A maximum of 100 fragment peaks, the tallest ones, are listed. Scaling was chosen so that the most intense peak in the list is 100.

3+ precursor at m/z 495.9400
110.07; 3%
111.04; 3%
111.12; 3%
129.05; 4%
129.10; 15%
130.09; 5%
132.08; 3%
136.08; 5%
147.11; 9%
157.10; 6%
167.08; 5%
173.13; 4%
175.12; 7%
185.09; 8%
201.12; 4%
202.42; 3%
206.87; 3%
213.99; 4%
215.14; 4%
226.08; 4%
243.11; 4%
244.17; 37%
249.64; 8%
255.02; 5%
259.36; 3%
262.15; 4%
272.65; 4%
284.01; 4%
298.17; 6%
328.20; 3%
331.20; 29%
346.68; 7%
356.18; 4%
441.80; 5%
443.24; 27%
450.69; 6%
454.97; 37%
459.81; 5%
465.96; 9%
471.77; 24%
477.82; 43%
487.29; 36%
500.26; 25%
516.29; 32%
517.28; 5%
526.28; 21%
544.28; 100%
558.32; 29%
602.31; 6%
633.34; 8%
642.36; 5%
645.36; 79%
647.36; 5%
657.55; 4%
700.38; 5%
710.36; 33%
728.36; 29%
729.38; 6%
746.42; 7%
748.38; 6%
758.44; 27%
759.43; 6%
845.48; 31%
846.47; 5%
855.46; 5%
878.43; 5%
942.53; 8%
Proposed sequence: RASAGTPSLSAGVSPK 0.99
Mods: none | Monoisotopic mass: 1484.7947 Da | Precursor error: +2.3 ppm | Bond coverage: 10 of 15 | Measured neutral mass: 1484.798 Da
Ion assignments: 129.10 is y1-H2O, 130.09 is y1-NH3, 147.11 is y1, 157.10 is y3-H2O²⁺, 167.08 is int PS-H2O, 173.13 is int SL-CO, 185.09 is int PS, 201.12 is int SL, 244.17 is y2, 272.65 is b6²⁺, 331.20 is y3, 443.24 is b5, 471.77 is y10²⁺, 487.29 is y5, 516.29 is a6, 526.28 is b6-H2O, 544.28 is b6, 558.32 is y6, 645.36 is y7, 700.38 is a8, 710.36 is b8-H2O, 728.36 is b8, 758.44 is y8, 845.48 is y9, 942.53 is y10

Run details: The sample derives from Homo sapiens. The proteins were cleaved with trypsin. Fragmented using HCD.